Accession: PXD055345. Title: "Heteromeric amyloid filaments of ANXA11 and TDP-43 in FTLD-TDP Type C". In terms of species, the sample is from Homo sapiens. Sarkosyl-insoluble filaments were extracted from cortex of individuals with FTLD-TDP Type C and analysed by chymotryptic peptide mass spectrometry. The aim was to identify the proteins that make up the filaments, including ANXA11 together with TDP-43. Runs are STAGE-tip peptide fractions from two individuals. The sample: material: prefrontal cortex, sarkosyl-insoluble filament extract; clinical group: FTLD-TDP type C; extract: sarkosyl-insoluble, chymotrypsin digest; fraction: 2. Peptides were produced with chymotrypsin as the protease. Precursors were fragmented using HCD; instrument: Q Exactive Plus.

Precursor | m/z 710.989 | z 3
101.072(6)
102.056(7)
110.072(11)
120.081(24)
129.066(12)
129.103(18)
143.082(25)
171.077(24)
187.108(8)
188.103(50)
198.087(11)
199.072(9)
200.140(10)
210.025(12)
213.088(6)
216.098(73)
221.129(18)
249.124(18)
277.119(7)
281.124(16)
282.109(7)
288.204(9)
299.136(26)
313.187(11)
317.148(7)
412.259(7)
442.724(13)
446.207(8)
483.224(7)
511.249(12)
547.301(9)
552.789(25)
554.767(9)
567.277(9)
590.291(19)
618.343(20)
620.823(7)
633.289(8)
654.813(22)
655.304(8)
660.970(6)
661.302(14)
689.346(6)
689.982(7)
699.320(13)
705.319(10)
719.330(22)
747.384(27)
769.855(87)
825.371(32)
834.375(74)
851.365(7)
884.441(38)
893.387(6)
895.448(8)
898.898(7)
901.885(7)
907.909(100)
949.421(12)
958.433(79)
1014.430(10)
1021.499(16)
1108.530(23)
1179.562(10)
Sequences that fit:
* NTTFETEEASHHEAC(+57.02)VRL, 99%
Formula: C88H135N27O33S
Monoisotopic mass: 2129.9436 Da
Protein: Septin-8 (SEPTIN8, Q92599)
Residues: 66-83
Organism: Homo sapiens
Stretches of unproven order: N1-T2, C15-V16, R17-L18
What each peak is:
101.072(6) [?]
102.056(7) [E immonium]
110.072(11) [H immonium]
120.081(24) [F immonium]
129.066(12) [?]
129.103(18) [?]
143.082(25) [?]
171.077(24) [?]
187.108(8) [?]
188.103(50) [a2]
198.087(11) [b2-H2O]
199.072(9) [b2-NH3]
200.140(10) [?]
210.025(12) [?]
213.088(6) [?]
216.098(73) [b2]
221.129(18) [int. TF-CO]
249.124(18) [int. TF]
277.119(7) [int. FE]
281.124(16) [?]
282.109(7) [?]
288.204(9) [y2]
299.136(26) [b3-H2O]
313.187(11) [?]
317.148(7) [b3]
412.259(7) [?]
442.724(13) [y7 2+]
446.207(8) [b4-H2O]
483.224(7) [?]
511.249(12) [y8 2+]
547.301(9) [y4]
552.789(25) [?]
554.767(9) [y9 2+]
567.277(9) [?]
590.291(19) [y10 2+]
618.343(20) [y5]
620.823(7) [?]
633.289(8) [?]
654.813(22) [y11 2+]
655.304(8) [?]
660.970(6) [?]
661.302(14) [?]
689.346(6) [?]
689.982(7) [?]
699.320(13) [?]
705.319(10) [precursor-NH3 3+]
719.330(22) [y12 2+]
747.384(27) [y6]
769.855(87) [y13 2+]
825.371(32) [y14-H2O 2+]
834.375(74) [y14 2+]
851.365(7) [?]
884.441(38) [y7]
893.387(6) [?]
895.448(8) [?]
898.898(7) [y15-H2O 2+]
901.885(7) [?]
907.909(100) [y15 2+]
949.421(12) [y16-H2O 2+]
958.433(79) [y16 2+]
1014.430(10) [?]
1021.499(16) [y8]
1108.530(23) [y9]
1179.562(10) [y10]